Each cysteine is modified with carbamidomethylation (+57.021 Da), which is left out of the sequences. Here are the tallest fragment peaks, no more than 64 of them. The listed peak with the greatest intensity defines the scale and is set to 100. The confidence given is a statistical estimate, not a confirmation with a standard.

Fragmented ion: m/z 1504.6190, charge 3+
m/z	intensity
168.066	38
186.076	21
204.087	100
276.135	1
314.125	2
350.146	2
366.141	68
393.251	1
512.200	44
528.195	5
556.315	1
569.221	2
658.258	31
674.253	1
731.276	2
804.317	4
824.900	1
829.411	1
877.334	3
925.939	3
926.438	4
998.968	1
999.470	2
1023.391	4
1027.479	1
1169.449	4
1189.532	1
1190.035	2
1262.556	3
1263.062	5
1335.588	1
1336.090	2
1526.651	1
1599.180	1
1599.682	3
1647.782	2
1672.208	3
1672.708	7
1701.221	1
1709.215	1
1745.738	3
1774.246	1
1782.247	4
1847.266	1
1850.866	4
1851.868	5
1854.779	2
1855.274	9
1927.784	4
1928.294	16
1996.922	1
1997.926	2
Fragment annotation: {"393.25": "y3 +FVK", "556.32": "y4 +Y", "829.41": "y7 +GSE", "926.44": "y8-NH3", "168.07": "HexNAc-2H2O oxonium", "186.08": "HexNAc-H2O oxonium", "204.09": "HexNAc oxonium", "366.14": "HexHexNAc oxonium", "512.20": "HexHexNAcFuc oxonium", "528.20": "Hex2HexNAc oxonium", "925.94": "Y1++", "998.97": "Y1+Fuc++", "1027.48": "Y2++", "1189.53": "Y4++", "1647.78": "Y0", "1850.87": "Y1", "1996.92": "Y1+Fuc", "276.14": "internal-FQ", "999.47": "Y1+Fuc++ 13C", "1190.04": "Y4++ 13C", "1851.87": "Y1 13C", "1997.93": "Y1+Fuc 13C"}
Best candidate: LAFQNMN[+2864.0361]GSEYFVK (high, 90%)
Calculated monoisotopic mass: 4510.8124 Da | Mass error: +5.0 ppm | Bond coverage: 3 of 13 | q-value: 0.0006 | Order not shown by the fragments: L1-N7, G8-E10, F12-K14

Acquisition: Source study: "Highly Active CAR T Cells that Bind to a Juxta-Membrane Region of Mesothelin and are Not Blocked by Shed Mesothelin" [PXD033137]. Sample: Homo sapiens. Experimental condition: extract: anti-MSLN affinity-purified shed MSLN, trypsin digest; fraction: fraction 4. Digest: trypsin. Spectra from Orbitrap Fusion.